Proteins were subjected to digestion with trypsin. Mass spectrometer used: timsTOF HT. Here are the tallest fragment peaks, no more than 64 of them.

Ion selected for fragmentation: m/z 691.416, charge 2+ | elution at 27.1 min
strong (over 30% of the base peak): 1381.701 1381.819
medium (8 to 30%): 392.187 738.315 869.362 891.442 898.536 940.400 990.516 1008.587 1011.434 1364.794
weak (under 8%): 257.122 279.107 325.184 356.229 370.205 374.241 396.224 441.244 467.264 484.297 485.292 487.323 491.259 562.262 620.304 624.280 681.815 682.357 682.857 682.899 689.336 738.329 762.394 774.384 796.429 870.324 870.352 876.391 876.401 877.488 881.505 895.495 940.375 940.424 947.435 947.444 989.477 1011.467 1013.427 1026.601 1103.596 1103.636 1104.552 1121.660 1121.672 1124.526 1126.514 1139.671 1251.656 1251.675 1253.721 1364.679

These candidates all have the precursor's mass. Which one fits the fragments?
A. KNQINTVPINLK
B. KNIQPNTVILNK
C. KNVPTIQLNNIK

Select B (KNIQPNTVILNK).

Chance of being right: 0.99
What each peak is: 356.23 is b3, 374.24 is y3, 467.26 is b4-NH3, 484.30 is b4, 487.32 is y4, 682.90 is precursor-NH3²⁺, 796.43 is b7, 877.49 is b8-H2O, 881.51 is y8-NH3, 895.50 is b8, 898.54 is y8, 1008.59 is b9, 1026.60 is y9, 1103.64 is b10-H2O, 1121.67 is b10, 1139.67 is y10, 1253.72 is y11, 1381.82 is precursor
Probable co-eluting peptide: ANALAAMNNSM(ox)TR, charge 2, m/z 690.82; its peaks: 257.12 is b3, 441.24 is b5, 624.28 is y5, 738.32 is y6, 869.36 is y7, 940.40 is y8, 1011.43 is y9